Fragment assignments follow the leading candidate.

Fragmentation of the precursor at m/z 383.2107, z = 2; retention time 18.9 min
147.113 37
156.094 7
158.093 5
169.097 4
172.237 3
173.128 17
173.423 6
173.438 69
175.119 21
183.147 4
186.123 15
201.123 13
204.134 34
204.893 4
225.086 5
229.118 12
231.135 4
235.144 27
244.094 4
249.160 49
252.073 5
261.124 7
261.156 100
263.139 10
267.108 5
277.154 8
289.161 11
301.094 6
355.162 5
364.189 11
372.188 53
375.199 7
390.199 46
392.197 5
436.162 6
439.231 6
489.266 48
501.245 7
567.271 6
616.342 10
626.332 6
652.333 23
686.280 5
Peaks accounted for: 147.113 y1 +K; 204.134 y2 +G; 261.156 y3 +G; 390.199 y4 +E; 489.266 y5 +V; 652.333 y6 +Y; 277.154 b2 +IY; 186.123 y2-H2O; 372.188 y4-H2O; 249.160 a2; 201.123 int(VE-CO); 229.118 int(VE); 235.144 int(YV-CO); 244.094 int(EGG); 263.139 int(YV)
Possible identities: {"IYVEGGK": 0.99}
Elemental formula: C35H56N8O11
Monoisotopic mass: 764.4069 Da
Mass error: -0.0 ppm
Share of listed intensity explained: 65%
Bond coverage: 6 of 6
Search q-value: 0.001
Source protein: DNA mismatch repair protein MutL (mutL, Q187T7)
Protein positions: 125-131
Protein's organism: Clostridioides difficile
Precursor neutral mass: 764.407 Da
Residues the ladder does not order: none

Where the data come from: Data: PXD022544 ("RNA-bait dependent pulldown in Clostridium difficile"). The sample was obtained from Clostridioides difficile 630. Proteolytic enzyme: trypsin. Acquisition details: instrument Orbitrap Fusion, fragmentation HCD.